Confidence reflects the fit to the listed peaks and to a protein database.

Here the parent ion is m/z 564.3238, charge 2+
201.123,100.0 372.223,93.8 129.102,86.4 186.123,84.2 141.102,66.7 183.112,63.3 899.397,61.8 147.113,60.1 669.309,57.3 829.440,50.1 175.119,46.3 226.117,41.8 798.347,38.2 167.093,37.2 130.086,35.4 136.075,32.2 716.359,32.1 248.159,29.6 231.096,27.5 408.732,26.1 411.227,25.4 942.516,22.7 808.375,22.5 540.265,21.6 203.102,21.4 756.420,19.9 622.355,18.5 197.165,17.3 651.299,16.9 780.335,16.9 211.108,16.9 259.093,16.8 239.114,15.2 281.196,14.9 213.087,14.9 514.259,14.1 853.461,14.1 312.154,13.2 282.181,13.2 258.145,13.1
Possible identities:
* (cam)-KLIGATDPQK (medium, 80%)
* K(cam)LIGATDPQK (very low, 5%)
The site of the modification is ambiguous.
Precursor neutral mass: 1126.633 Da
Peaks accounted for for the leading candidate:
147.113 → y1
372.223 → y3
716.359 → y7
829.440 → y8
942.516 → y9
186.123 → b1
756.420 → b7
853.461 → b8
129.102 → y1-18
130.086 → y1-17
258.145 → y2-17
281.196 → b2-18
282.181 → b2-17

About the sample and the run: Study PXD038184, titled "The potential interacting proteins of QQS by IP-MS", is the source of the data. Derived from Arabidopsis thaliana. Proteolytic enzyme: trypsin. Instrument: LTQ (fragmentation by HCD).